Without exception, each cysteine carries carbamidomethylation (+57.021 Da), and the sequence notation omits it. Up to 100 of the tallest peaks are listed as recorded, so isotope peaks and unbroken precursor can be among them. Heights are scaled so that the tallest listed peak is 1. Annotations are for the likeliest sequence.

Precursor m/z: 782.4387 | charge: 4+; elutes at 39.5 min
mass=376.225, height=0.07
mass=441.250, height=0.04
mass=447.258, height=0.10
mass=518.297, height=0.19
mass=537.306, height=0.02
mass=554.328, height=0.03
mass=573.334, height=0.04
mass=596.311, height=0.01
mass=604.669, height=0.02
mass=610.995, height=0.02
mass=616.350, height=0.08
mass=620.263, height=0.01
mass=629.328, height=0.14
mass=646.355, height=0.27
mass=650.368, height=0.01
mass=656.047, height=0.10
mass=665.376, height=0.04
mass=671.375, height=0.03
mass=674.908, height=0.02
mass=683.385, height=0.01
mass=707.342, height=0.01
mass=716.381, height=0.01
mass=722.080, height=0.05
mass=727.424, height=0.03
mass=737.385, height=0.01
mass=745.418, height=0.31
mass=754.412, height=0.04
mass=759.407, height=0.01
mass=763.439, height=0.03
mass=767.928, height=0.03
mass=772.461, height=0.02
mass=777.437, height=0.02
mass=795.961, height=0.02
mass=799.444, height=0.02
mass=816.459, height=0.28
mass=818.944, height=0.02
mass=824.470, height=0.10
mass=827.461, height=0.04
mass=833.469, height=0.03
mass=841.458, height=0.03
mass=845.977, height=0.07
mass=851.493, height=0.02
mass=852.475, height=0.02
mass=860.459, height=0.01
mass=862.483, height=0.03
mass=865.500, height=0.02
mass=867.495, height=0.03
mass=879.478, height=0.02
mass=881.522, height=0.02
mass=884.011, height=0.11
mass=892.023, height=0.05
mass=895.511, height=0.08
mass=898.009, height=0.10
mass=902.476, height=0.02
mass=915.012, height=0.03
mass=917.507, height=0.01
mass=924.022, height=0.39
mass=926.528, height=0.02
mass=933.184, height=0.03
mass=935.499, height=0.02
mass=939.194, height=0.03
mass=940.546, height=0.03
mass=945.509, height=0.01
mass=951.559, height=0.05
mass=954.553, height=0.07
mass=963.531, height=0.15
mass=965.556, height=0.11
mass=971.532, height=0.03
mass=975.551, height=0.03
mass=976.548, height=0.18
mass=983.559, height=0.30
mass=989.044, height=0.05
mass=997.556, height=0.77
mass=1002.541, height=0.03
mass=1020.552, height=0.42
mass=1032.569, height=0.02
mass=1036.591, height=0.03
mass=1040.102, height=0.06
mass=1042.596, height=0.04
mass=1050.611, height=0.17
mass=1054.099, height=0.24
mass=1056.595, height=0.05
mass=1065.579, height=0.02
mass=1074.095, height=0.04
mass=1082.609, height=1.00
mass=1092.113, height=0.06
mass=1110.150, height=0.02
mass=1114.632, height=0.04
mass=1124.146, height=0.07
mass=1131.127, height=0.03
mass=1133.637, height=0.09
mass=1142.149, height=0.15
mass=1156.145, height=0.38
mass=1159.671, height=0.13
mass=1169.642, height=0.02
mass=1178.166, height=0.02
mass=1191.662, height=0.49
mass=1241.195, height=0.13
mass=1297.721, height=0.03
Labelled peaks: 376.225 y4, 447.258 y5 +A, 518.297 y6 +A, 646.355 y7 +Q, 745.418 y8 +V, 816.459 y9 +A, 963.531 y10 +F, 1020.552 y11 +G, 1133.637 y12 +L, 976.548 y28+++, 441.250 b4, 554.328 b5 +L, 754.412 b7 +AE, 867.495 b8 +I, 772.461 b14++, 845.977 b15++ +M(+15.99), 895.511 b16++ +V, 924.022 b17++ +G, 616.350 b17+++, 997.556 b18++ +F, 665.376 b18+++, 1054.099 b19++ +L, 1082.609 b20++ +G, 722.080 b20+++, 1156.145 b21++ +F, 1191.662 b22++ +A, 1241.195 b23++ +V, 629.328 y7-NH3, 945.509 y10-H2O, 1002.541 y11-H2O, 1178.166 y23-H2O++, 537.306 b5-NH3, 737.385 b7-NH3, 1114.632 b10-H2O, 915.012 b17-H2O++, 989.044 b18-NH3++, 1074.095 b20-NH3++
Best match: AQLQLAEIKHARLAM(+15.99)VGFLGFAVQAAATGK (99%)
Mods: oxidation on M15; Elemental formula: C141H232N40O38S; Calculated mass: 3125.7172 Da; Mass error: +2.7 ppm; Explained intensity: 70%; Measured neutral mass: 3125.726 Da; Stretches of unproven order: A1-Q2, L3-Q4, A6-E7, K9-A14, A27-K30

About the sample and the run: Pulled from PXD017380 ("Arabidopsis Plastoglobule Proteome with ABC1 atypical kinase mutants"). Species of origin: Arabidopsis thaliana. The study asks how loss of ABC1 atypical kinases changes the protein composition of chloroplast plastoglobules and thylakoids in Arabidopsis. Wild type and null mutants abc1k1, abc1k3 and abc1k6 were grown on soil, and plastoglobule and thylakoid proteins were separated on two gels (biological replicates). Each lane was cut into gel slices and analysed by label-free LC-MS/MS. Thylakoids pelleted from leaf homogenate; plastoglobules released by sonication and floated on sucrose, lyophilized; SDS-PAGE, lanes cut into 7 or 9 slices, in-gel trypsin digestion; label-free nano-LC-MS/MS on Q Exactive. Recorded for this sample: strain: Col-0; time: 2.5 weeks growth; medium: soil, 16 hour photoperiod. enzyme=trypsin. The peptides were measured on Q Exactive.